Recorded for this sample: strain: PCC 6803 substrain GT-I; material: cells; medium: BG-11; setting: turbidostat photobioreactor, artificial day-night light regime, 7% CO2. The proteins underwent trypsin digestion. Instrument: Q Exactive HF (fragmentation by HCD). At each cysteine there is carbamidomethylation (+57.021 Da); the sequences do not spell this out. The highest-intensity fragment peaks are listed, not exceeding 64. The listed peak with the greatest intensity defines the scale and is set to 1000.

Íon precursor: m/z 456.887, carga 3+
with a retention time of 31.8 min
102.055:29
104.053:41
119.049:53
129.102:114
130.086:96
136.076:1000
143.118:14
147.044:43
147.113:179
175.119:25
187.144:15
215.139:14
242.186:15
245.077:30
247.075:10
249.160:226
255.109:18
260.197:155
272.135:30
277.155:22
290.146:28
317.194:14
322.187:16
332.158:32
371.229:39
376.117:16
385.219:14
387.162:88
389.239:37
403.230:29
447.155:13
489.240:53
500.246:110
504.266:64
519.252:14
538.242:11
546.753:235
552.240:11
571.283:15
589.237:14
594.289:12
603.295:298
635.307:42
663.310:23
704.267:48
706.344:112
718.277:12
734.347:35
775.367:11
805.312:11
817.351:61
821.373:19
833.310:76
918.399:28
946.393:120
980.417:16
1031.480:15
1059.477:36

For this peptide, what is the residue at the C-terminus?
K, that is, lysine.

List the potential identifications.
YLDRN(deam)AMDELK, 0.99

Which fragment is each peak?
147.113 y1 +K, 260.197 y2 +L, 389.239 y3 +E, 504.266 y4 +D, 635.307 y5 +M, 706.344 y6 +A, 821.373 y7 +N(deam), 489.240 y8^2 +R, 546.753 y9^2 +D, 603.295 y10^2 +L, 277.155 b2 +YL, 663.310 b5 +DRN(deam), 332.158 b5^2, 734.347 b6 +A, 980.417 b8 +MD, 129.102 y1-H2O, 130.086 y1-NH3, 242.186 y2-H2O, 371.229 y3-H2O, 538.242 y9-NH3^2, 594.289 y10-H2O^2, 249.160 a2, 245.077 DE internal, 247.075 MD internal, 272.135 DR internal, 376.117 MDE internal, 385.219 LDR internal, 387.162 DRN(deam) internal, 447.155 AMDE internal, 500.246 LDRN(deam) internal, 102.055 immonium E, 104.053 immonium M, 136.076 immonium Y

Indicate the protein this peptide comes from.
Allophycocyanin subunit beta-18 (apcF, P74551), residues 18 to 28.